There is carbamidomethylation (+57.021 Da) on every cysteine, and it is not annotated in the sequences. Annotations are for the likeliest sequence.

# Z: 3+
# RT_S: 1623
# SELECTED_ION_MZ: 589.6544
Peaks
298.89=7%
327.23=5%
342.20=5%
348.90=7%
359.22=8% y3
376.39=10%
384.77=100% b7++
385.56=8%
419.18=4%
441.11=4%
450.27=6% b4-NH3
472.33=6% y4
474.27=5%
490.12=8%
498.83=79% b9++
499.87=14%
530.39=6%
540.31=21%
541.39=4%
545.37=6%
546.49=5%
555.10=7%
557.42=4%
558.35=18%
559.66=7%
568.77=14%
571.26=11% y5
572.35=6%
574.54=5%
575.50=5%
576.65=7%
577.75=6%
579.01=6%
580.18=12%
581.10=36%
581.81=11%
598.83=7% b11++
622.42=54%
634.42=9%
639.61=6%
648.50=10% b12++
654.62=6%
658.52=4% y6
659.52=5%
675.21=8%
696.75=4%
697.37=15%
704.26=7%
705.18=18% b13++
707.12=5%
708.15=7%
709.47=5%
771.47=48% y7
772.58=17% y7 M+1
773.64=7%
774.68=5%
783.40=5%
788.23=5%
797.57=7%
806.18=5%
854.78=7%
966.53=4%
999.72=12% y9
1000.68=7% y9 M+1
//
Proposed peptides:
1. RRPGEGDIDLSVLPSR [99%]
Modifications: none
Elemental formula: C74H127N25O25
Calculated monoisotopic mass: 1765.9435 Da
Precursor error: -1.2 ppm
Protein match: Enoyl-CoA hydratase/isomerase domain-containing protein (Tb11.01.1910, Q383R4)
Residues: 174-189
Measured neutral mass: 1765.941 Da
Order taken from the database: R1-D7, I8-D9, P14-R16

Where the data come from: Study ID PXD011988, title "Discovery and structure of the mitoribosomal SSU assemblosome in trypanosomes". Species of origin: Trypanosoma brucei brucei TREU927. Sample details: strain: TREU927; material: affinity-purified mitoribosomal small subunit assembly intermediate. The enzyme used for digestion was trypsin. Source instrument: LTQ Orbitrap Elite. Low-resolution MS/MS; allow 0.5 m/z on fragment masses.